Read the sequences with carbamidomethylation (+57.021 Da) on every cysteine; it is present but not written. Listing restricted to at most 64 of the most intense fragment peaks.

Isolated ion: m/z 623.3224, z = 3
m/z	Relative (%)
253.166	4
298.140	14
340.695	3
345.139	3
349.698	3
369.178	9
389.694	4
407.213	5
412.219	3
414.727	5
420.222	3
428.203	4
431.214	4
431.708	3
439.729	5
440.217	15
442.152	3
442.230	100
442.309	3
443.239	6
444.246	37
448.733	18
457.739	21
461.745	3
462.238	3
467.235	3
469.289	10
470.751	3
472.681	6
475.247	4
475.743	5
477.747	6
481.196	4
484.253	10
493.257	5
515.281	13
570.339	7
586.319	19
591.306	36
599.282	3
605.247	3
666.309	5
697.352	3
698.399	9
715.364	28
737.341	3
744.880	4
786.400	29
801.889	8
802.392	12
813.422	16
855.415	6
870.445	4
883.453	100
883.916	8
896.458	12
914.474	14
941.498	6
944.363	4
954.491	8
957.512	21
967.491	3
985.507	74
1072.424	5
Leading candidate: LRAQTQDTAPAEAAPEAK
Reliability: 0.99
Alternative assignments: n/a
Modified residues: none
Theoretical neutral mass: 1866.9436 Da
Error: +1.0 ppm
Source protein: Probable cytosol aminopeptidase (pepA, Q1D2K4)
Protein positions: 502-519
Organism: Myxococcus xanthus
Residues whose order the peaks leave open: L1-Q4, P15-K18
Peak labels: y4 at 444.246, y5 at 515.281, y6 at 586.319, y7 at 715.364, y8 at 786.400, y9 at 883.453, y9++ at 442.230, y10 at 954.491, y10++ at 477.747, b4 at 469.289, b5 at 570.339, b6 at 698.399, b6++ at 349.698, b7 at 813.422, b7++ at 407.213, b8 at 914.474, b8++ at 457.739, b9 at 985.507, b9++ at 493.257, y7-H2O at 697.352, b2-NH3 at 253.166, b6-H2O++ at 340.695, b8-H2O at 896.458, b8-H2O++ at 448.733, b9-H2O at 967.491, b9-H2O++ at 484.253, a9 at 957.512, internal PAE at 298.140, internal TQD at 345.139, internal APAE at 369.178, internal PAEAA at 440.217

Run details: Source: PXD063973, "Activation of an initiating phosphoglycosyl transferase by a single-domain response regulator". The sample comes from Myxococcus xanthus DK 1622. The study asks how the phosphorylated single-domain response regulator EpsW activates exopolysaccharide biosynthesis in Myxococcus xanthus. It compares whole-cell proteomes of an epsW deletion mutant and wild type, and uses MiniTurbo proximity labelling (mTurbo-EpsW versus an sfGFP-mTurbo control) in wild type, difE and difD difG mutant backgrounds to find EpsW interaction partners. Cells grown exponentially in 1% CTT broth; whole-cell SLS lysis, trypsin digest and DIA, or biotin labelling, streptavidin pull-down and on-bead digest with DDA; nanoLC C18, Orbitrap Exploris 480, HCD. The sample: strain: DK1622 background; material: cells. Proteolytic enzyme: trypsin. Which instrument and fragmentation? Orbitrap Exploris 480 and HCD.